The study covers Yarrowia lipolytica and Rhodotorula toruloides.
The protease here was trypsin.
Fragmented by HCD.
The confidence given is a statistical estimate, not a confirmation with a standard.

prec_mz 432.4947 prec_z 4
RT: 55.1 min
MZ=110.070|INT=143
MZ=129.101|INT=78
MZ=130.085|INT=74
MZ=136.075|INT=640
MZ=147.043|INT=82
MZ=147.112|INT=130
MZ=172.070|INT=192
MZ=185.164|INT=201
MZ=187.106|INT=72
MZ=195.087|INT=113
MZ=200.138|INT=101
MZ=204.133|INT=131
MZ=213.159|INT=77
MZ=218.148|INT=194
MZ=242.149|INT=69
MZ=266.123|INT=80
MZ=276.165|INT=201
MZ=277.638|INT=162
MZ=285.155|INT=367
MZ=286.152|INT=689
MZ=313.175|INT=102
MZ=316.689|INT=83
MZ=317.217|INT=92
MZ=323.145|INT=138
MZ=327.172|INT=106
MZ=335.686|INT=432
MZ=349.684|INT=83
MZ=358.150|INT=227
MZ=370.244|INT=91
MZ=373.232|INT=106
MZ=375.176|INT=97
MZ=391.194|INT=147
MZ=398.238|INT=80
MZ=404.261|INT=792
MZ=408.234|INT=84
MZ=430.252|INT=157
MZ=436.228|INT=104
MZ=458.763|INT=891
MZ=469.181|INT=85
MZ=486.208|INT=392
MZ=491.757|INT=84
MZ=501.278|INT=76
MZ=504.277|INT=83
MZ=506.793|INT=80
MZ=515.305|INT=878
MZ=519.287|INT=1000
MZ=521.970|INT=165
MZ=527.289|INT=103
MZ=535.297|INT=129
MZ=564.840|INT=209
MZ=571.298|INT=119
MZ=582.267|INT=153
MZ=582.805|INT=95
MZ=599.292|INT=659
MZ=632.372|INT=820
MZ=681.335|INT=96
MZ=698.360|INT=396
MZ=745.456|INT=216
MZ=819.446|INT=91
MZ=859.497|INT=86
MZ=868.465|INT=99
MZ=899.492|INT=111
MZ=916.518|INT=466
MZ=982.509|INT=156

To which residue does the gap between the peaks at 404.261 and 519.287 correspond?
Difference 115.026, in line with aspartate (D) (residue mass 115.027).

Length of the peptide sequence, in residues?
Residues: 15.

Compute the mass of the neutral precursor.
That works out to 1725.950 Da: (m/z − 1.00728) × 4.

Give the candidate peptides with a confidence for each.
YGHQIVIGNLLDTRK
ID confidence: very strong, 99%

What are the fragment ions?
147.112 -> y1, 404.261 -> y3, 519.287 -> y4, 632.372 -> y5, 316.689 -> y5²⁺, 745.456 -> y6, 373.232 -> y6²⁺, 859.497 -> y7, 430.252 -> y7²⁺, 916.518 -> y8, 458.763 -> y8²⁺, 515.305 -> y9²⁺, 564.840 -> y10²⁺, 521.970 -> y14³⁺, 358.150 -> b3, 486.208 -> b4, 599.292 -> b5, 698.360 -> b6, 349.684 -> b6²⁺, 868.465 -> b8, 982.509 -> b9, 491.757 -> b9²⁺, 129.101 -> y1-H2O, 130.085 -> y1-NH3, 501.278 -> y4-H2O, 899.492 -> y8-NH3, 506.793 -> y9-NH3²⁺, 469.181 -> b4-NH3, 582.267 -> b5-NH3, 681.335 -> b6-NH3, 571.298 -> a5, 172.070 -> internal-GN, 185.164 -> internal-IV-CO, 195.087 -> internal-GH, 213.159 -> internal-IV, 242.149 -> internal-QI, 266.123 -> internal-HQ, 285.155 -> internal-IGN, 323.145 -> internal-GHQ, 398.238 -> internal-IGNL, 436.228 -> internal-GHQI, 110.070 -> immonium H, 136.075 -> immonium Y

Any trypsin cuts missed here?
The missed-cleavage count is 1, with no cut after R14.

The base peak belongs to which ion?
The ion at m/z 519.287 is y4, corresponding to the last 4 residues (DTRK), charge 1+.

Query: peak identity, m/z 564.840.
At m/z 564.840 the ion is y10²⁺, which denotes the last 10 residues (VIGNLLDTRK), charge 2+.